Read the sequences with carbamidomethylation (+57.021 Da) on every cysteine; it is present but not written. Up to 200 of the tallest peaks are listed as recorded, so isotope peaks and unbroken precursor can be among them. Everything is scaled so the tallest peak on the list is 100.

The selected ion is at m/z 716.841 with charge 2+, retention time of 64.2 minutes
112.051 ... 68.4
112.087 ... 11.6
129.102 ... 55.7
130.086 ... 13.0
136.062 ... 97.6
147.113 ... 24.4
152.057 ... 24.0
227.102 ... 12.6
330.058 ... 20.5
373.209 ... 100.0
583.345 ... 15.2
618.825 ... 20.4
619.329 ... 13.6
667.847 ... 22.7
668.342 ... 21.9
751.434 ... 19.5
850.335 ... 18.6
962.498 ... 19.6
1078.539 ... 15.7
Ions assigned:
| m/z | ion |
|---|---|
| 147.113 | y1+ |
| 373.209 | y3+ |
| 583.345 | y5+ |
| 751.434 | y7+ |
| 850.335 | b7+ |
| 129.102 | y1-H2O+ |
| 130.086 | y1-NH3+ |
| 1078.539 | y10-H3PO4+ |
| 962.498 | b9-H3PO4+ |
| 667.847 | p-H3PO4++ |
| 227.102 | internal EP |
| 668.342 | p-H3PO4++ iso1 |
Call: KQS(ph)EEPAPLPEK
Est. probability: 0.90
Next best: nothing close
PTMs: phosphorylation on S3
Formula: C59H98N15O24P

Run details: Organism of origin: Caenorhabditis elegans. Peptides were produced with trypsin as the protease. Fragmentation: HCD; instrument: Q Exactive HF.